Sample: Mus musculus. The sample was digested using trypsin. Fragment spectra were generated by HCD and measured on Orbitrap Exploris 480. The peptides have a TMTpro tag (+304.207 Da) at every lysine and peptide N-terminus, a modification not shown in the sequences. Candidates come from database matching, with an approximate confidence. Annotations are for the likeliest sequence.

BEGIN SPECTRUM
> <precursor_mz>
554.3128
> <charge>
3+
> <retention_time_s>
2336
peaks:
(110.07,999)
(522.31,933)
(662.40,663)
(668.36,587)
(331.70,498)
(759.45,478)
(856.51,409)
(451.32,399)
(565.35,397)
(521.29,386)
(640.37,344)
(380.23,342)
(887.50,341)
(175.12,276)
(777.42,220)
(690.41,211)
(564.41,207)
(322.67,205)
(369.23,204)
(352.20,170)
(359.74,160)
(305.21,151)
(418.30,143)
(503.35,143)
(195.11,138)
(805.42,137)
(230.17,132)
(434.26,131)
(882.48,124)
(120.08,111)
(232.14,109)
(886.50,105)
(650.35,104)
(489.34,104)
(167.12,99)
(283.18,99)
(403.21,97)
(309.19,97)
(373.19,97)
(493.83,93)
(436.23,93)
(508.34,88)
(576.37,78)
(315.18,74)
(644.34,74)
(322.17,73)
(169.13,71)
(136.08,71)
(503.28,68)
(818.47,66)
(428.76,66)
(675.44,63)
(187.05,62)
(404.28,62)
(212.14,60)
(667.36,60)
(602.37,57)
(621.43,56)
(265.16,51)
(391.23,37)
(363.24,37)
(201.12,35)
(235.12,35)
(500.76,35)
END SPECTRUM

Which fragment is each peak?
immonium H = 110.07, immonium F = 120.08, int. PP-CO = 167.12, y1 = 175.12, int. PP = 195.11, int. HP = 235.12, y5++ = 283.18, whole tag = 305.21, y6++ = 331.70, y3-NH3 = 352.20, y3 = 369.23, y7++ = 380.23, int. PPPV = 391.23, b4++ = 403.21, y8++ = 428.76, b1 = 434.26, b2-H2O = 503.28, b2 = 521.29, y5 = 565.35, a3 = 640.37, b3-H2O = 650.35, y6 = 662.40, b3 = 668.36, y7 = 759.45, a4 = 777.42, b4 = 805.42, y8 = 856.51

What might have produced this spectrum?
ESFHPPPPVPPR
How sure: 99%
Close rivals: none in contention

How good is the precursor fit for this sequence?
The calculated m/z equals 554.3092; accordingly, the error equals +6.5 ppm.